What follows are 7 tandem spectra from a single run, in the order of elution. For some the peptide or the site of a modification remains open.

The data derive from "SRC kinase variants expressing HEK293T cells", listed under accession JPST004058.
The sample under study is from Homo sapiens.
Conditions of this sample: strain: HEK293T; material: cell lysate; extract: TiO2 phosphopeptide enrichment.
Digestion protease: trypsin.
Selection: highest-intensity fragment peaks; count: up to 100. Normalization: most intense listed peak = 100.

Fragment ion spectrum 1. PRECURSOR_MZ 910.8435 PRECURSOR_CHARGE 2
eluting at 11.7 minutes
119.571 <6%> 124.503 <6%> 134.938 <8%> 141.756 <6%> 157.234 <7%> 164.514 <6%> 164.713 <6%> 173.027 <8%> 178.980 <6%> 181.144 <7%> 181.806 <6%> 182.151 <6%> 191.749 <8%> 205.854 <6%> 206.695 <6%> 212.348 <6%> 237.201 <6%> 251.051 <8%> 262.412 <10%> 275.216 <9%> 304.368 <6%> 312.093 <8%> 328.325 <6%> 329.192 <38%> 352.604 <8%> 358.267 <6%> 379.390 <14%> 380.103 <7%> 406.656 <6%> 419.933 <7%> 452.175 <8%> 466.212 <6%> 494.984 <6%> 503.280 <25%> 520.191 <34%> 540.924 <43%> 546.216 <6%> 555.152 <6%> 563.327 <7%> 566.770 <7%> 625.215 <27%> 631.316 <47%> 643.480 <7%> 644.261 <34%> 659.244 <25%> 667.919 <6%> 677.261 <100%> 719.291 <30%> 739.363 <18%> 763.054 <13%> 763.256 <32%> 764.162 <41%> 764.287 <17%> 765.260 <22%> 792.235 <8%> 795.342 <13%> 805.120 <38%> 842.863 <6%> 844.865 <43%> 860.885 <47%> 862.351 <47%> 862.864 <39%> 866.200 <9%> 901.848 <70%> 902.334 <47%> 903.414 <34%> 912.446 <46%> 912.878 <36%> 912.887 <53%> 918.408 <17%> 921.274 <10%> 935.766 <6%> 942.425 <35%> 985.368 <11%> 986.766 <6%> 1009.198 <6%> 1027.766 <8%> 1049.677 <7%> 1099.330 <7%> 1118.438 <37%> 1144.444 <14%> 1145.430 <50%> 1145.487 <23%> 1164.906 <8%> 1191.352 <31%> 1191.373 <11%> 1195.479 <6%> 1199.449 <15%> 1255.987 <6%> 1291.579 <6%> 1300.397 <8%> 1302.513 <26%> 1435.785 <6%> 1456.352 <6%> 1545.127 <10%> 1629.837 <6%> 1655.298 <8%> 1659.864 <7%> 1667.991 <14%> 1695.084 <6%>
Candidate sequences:
1) MSDNASASS(+79.97)GSDQGPSSR (prob. 35%)
2) MSDNASASSGS(+79.97)DQGPSSR (prob. 10%)
3) MSDNASAS(+79.97)SGSDQGPSSR (prob. 10%)
The peaks do not settle the modification site.
Fragment matches for the leading candidate:
677.261,b7
901.848,p-H2O 2+
631.316,y6
902.334,p-NH3 2+
520.191,y10-H2O 2+
1302.513,y13
659.244,b7-H2O
764.287,b8
1144.444,y11
1300.397,b13-H2O

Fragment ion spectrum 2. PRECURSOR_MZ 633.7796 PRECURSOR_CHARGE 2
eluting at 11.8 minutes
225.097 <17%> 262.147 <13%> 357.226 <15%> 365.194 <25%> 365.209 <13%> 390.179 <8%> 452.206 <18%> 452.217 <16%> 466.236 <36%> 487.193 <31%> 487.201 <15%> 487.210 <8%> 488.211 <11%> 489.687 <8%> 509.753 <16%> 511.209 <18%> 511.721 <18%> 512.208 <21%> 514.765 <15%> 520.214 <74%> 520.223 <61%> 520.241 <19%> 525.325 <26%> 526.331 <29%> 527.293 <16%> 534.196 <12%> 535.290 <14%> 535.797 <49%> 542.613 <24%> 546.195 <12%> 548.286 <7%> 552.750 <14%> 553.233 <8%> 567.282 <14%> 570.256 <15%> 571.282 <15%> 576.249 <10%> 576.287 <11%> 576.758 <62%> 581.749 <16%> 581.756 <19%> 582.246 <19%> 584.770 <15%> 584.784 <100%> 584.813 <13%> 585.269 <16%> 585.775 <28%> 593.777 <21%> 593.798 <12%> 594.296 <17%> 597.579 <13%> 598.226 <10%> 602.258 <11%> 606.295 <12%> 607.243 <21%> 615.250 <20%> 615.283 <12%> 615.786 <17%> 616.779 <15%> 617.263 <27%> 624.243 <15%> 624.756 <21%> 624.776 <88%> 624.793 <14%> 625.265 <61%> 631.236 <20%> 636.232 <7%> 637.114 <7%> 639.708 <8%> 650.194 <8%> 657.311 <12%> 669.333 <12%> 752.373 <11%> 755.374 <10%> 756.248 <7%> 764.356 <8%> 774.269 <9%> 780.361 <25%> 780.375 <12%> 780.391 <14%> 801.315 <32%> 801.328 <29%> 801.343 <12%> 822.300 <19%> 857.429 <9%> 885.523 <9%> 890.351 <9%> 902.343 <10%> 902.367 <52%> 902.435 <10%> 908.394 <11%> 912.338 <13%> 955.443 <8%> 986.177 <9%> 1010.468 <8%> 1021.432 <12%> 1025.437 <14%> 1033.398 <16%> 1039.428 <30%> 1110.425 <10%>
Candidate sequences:
1) NIHTGEQPY(+79.97)K (prob. 99%)
Fragment matches:
584.784,p-H3PO4 2+
624.776,p-H2O 2+
520.214,y8 2+
576.758,y9 2+
625.265,p-NH3 2+
902.367,y7
466.236,b4
801.315,y6
487.193,y3
1039.428,y8
365.194,b3
780.361,b7
615.250,y4
511.209,y8-H2O 2+
598.226,y4-NH3

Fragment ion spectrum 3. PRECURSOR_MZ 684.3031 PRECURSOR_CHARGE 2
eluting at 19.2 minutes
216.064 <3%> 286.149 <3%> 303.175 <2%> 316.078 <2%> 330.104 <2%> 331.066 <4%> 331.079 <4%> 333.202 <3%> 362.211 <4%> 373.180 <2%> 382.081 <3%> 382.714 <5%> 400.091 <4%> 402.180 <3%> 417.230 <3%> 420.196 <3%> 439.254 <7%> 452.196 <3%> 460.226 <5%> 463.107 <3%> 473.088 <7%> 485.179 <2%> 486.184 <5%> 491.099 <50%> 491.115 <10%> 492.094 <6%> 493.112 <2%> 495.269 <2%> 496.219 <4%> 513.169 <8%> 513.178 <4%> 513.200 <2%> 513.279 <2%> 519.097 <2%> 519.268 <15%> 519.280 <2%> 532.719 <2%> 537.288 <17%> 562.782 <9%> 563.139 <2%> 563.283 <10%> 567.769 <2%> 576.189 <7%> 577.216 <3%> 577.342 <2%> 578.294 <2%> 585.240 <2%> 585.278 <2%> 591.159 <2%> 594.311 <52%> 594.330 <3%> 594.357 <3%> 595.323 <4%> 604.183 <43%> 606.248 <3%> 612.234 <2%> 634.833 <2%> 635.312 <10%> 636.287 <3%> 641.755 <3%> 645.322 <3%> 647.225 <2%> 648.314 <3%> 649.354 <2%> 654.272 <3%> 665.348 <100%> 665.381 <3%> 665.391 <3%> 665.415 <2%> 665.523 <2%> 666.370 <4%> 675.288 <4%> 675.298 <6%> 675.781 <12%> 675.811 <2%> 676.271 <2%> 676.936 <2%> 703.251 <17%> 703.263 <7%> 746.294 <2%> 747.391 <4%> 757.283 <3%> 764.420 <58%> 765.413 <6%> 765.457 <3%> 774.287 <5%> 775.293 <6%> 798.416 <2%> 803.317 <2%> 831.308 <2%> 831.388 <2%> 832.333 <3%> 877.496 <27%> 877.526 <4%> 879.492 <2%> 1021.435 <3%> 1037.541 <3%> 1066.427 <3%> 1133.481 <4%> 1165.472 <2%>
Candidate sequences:
1) Y(+79.97)SC(+57.02)LVAGPHQR (prob. 99%)
Fragment matches:
665.348,y6
764.420,y7
594.311,y5
491.099,b3
604.183,b4
877.496,y8
537.288,y4
703.251,b5
519.268,y9 2+
675.781,p-NH3 2+
563.283,y10 2+ isotope
635.312,p-H3PO4 2+
562.782,y10 2+
473.088,b3-H2O
576.189,a4
439.254,y8 2+
675.298,p-H2O 2+
774.287,b6
382.714,y7 2+
331.066,b2
747.391,y7-NH3
1037.541,y9
648.314,y6-NH3
286.149,y2-NH3
420.196,internal-GPHQ
463.107,a3
303.175,y2
519.280,y4-H2O
746.294,a6
803.317,a7
831.308,b7

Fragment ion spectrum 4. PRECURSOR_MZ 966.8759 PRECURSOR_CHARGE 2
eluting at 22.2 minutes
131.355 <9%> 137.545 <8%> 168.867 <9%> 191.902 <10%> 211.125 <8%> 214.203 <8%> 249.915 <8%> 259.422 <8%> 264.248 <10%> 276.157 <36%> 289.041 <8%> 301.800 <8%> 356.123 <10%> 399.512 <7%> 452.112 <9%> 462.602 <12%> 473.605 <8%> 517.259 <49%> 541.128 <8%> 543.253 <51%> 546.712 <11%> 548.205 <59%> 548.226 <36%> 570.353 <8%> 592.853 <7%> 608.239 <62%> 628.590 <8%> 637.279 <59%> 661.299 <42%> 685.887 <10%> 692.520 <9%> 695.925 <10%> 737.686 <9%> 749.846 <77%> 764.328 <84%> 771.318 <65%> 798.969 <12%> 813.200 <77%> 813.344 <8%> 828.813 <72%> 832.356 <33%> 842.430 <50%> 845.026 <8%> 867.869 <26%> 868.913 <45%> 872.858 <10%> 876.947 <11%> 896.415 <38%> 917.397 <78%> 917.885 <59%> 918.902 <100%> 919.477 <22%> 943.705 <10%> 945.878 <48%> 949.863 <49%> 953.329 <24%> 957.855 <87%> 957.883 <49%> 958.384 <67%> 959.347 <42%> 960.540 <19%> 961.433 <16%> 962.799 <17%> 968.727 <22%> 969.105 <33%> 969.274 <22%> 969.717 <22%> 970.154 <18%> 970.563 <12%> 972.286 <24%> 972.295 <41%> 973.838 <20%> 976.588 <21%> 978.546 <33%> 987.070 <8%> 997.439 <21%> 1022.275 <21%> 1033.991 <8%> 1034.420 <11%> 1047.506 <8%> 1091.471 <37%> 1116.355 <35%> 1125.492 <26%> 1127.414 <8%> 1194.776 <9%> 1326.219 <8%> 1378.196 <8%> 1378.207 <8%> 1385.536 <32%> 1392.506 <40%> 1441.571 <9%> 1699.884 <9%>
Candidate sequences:
1) YLEHGEY(+79.97)EGNLY(+79.97)GTK (prob. 90%)
Fragment matches:
828.813,y13 2+
958.384,p-H2O 2+ isotope
917.885,p-H3PO4 2+
548.205,y4
543.253,b4
957.883,p-H2O 2+
661.299,y5
832.356,y7
1385.536,b11

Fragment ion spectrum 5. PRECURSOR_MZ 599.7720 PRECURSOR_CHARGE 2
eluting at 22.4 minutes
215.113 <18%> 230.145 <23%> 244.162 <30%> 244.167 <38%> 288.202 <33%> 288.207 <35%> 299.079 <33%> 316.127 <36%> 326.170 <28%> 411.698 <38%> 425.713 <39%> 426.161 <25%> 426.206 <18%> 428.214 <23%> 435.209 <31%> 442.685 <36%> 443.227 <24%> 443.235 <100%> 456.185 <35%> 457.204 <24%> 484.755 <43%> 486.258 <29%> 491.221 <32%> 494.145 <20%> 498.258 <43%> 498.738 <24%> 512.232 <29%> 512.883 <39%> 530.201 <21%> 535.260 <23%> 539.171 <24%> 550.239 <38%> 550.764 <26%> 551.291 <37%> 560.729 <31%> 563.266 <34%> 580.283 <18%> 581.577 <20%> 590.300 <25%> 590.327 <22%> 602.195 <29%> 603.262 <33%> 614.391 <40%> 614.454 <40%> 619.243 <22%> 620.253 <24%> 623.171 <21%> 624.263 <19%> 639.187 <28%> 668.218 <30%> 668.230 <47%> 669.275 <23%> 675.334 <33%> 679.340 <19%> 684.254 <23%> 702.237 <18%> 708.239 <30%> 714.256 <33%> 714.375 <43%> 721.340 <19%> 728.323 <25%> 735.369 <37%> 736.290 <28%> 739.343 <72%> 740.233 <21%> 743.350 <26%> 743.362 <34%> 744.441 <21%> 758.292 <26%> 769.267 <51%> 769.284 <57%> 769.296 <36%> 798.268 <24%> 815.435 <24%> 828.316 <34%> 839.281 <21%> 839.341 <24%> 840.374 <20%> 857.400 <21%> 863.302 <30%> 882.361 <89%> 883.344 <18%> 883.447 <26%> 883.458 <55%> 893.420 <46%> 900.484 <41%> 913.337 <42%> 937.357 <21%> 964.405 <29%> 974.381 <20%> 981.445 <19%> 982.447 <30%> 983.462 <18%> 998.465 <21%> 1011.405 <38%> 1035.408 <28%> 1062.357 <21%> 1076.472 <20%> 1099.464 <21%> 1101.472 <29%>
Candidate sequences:
1) VY(+79.97)LYHGPNR (prob. 90%)
Fragment matches:
443.235,y4
550.239,y8 2+
456.185,b3
743.362,y6
563.266,y5-NH3
619.243,b4
1099.464,y8
580.283,y5
426.206,y4-NH3

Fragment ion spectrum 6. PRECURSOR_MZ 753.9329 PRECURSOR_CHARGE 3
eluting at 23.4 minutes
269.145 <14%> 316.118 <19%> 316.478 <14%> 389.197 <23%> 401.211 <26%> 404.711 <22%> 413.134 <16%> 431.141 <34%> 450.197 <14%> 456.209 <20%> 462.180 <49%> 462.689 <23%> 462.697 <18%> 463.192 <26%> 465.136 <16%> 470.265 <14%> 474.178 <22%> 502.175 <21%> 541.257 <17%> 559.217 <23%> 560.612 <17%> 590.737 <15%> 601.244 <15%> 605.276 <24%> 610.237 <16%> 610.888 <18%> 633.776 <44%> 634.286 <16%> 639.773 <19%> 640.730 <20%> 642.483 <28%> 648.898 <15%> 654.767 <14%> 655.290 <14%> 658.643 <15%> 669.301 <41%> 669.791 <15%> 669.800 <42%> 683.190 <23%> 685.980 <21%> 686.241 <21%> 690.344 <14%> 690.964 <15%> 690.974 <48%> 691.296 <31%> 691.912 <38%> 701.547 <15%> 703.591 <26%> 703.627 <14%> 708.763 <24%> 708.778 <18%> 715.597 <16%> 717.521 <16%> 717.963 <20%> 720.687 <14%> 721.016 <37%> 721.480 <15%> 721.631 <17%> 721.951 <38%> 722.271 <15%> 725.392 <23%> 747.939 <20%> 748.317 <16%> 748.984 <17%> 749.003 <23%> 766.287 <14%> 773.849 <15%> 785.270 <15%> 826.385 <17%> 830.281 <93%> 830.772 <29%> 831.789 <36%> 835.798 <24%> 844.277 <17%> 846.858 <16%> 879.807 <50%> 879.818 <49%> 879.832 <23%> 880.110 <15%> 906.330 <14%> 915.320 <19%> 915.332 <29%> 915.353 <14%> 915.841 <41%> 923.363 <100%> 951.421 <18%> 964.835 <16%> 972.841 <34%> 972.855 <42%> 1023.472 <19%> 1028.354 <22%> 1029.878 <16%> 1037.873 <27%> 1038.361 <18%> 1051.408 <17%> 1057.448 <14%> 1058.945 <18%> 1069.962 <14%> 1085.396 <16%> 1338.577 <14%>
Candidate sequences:
1) DAEDAVY(+79.97)GRDGY(+79.97)DYDGYR (prob. 35%)
2) DAEDAVY(+79.97)GRDGYDY(+79.97)DGYR (prob. 30%)
3) DAEDAVY(+79.97)GRDGYDYDGY(+79.97)R (prob. 15%)
The peaks do not settle the modification site.
Fragment matches for the leading candidate:
830.281,y12 2+
879.818,y13 2+
915.841,y14 2+ isotope
691.912,y16 3+
972.841,y15 2+
431.141,b4
915.332,y14 2+
708.763,y11 2+
1028.354,y16-H2O 2+
502.175,b5
747.939,p-H2O 3+
316.118,b3
844.277,b7
715.597,y17 3+
413.134,b4-H2O
601.244,b6
648.898,y15 3+
655.290,y5-H2O
906.330,y14-H2O 2+

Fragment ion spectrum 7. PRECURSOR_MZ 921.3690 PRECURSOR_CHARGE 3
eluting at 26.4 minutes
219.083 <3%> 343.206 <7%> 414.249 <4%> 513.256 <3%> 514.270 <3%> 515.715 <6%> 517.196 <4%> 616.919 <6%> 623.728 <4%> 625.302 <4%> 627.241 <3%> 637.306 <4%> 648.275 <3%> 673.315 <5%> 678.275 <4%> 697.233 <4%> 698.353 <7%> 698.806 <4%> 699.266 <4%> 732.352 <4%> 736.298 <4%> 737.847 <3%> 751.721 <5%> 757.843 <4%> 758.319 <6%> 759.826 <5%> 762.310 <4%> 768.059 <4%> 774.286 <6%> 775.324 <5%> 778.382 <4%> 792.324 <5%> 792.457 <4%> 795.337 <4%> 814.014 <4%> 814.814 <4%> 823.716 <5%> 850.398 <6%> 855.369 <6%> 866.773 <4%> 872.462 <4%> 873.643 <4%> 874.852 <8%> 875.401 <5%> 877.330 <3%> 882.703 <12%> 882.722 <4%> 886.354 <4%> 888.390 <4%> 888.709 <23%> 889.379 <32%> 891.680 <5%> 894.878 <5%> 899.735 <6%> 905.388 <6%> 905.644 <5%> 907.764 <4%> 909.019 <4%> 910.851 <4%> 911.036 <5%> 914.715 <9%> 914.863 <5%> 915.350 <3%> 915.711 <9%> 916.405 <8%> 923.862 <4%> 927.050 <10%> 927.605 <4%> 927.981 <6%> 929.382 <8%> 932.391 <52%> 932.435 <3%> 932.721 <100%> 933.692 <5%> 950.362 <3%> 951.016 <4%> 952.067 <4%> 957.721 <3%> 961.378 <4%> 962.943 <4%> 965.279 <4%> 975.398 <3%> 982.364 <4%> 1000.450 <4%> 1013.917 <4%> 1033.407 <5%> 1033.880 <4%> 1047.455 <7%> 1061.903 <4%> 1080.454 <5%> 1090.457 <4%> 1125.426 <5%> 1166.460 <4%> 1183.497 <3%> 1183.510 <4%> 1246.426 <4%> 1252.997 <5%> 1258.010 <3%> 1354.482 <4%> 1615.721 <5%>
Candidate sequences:
1) RQPMPS(+79.97)PSEGSLS(+79.97)SGGMDQGSDAPAR (prob. 35%)
2) RQPMPS(+79.97)PSEGSLSS(+79.97)GGMDQGSDAPAR (prob. 30%)
3) RQPMPSPS(+79.97)EGSLS(+79.97)SGGMDQGSDAPAR (prob. 5%)
4) RQPMPSPS(+79.97)EGSLSS(+79.97)GGMDQGSDAPAR (prob. 5%)
The peaks do not settle the modification site.
Fragment matches for the leading candidate:
932.391,b18-H3PO4 2+
888.709,p-H3PO4 3+
915.711,p-NH3 3+
874.852,b17-H3PO4 2+
916.405,y9
1047.455,y10
343.206,y3
515.715,y10-NH3 2+
673.315,y7
1125.426,y22 2+
961.378,b8
625.302,b12-H3PO4 2+
923.862,b17 2+
414.249,y4
699.266,y14-H2O 2+
1090.457,b9
915.350,p-H2O 3+
513.256,b4